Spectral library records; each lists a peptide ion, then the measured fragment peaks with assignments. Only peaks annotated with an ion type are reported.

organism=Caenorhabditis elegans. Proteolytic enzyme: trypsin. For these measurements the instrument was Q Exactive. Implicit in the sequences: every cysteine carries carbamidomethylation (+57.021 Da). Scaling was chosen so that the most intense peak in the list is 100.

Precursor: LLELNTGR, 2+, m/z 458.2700
(86.097,100) = imm(L/I),
(175.119,6) = y1,
(199.180,26) = a2,
(227.175,9) = b2,
(333.186,1) = y3,
(356.218,3) = b3,
(447.232,5) = y4,
(560.315,8) = y5,
(689.356,15) = y6
Certainty: 0.90

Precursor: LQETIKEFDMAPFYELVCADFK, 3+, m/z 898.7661
(217.133,61) = int PF-CO,
(225.122,14) = b2-NH3,
(242.150,22) = b2,
(245.129,55) = int PF,
(293.113,11) = int YE,
(294.181,47) = y2,
(347.100,9) = int CAD,
(408.192,22) = int PFY,
(480.248,10) = y4,
(537.234,45) = int PFYE,
(552.778,17) = b9^2,
(567.308,14) = b5-H2O,
(640.276,73) = y5,
(694.833,67) = y11^2,
(722.315,45) = y6-NH3,
(739.344,63) = y6,
(852.425,67) = y7,
(969.484,19) = b16-H2O^2,
(981.466,63) = y8,
(1104.556,43) = b9,
(1144.529,100) = y9,
(1291.618,24) = y10,
(1306.633,67) = b11,
(1388.673,83) = y11
Certainty: 0.99